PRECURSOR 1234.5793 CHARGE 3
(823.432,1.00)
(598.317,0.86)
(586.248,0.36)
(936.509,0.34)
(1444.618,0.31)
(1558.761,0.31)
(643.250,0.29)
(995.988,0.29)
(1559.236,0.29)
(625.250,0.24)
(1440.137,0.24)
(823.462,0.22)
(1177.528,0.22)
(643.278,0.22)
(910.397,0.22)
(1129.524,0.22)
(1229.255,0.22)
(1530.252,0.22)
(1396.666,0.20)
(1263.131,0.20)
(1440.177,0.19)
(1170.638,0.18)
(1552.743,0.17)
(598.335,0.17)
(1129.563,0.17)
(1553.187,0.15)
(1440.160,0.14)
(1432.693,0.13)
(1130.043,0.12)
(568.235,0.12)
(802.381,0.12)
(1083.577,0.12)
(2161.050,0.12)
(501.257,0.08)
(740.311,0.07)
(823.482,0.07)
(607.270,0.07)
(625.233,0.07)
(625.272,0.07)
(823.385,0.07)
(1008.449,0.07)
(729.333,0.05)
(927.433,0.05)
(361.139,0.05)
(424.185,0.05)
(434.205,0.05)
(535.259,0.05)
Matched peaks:
| m/z | ion |
|---|---|
| 501.257 | y4 |
| 598.317 | y5 |
| 823.432 | y7 |
| 936.509 | y8 |
| 1083.577 | y9 |
| 1170.638 | y10 |
| 1432.693 | y12 |
| 995.988 | y18(2+) |
| 2161.050 | y20 |
| 1129.524 | y21(2+) |
| 1396.666 | y27(2+) |
| 1530.252 | y30(2+) |
| 1558.761 | y31(2+) |
| 361.139 | b4 |
| 586.248 | b7 |
| 643.278 | b8 |
| 740.311 | b9 |
| 910.397 | b11 |
| 1177.528 | b14 |
| 1444.618 | b17 |
| 568.235 | b7-18 |
| 625.250 | b8-18 |
Possible identities: {"TGDSGPAGPP[Oxidation]GPP[Oxidation]GP[Oxidation]PGPP[Oxidation]GPPSGGYDFSFLPQPPQEK": 0.15, "TGDSGPAGPP[Oxidation]GP[Oxidation]PGPP[Oxidation]GPP[Oxidation]GPPSGGYDFSFLPQPPQEK": 0.15, "something unlisted": 0.70}

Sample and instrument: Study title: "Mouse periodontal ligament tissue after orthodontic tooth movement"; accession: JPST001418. Biological source: Mus musculus. Conditions of this sample: strain: C57BL/6J; material: periodontal ligament, distal side (tension); treatment: none (contralateral control molar); time: 14 days. The protein sample was treated with trypsin for digestion. Instrument: TripleTOF 5600.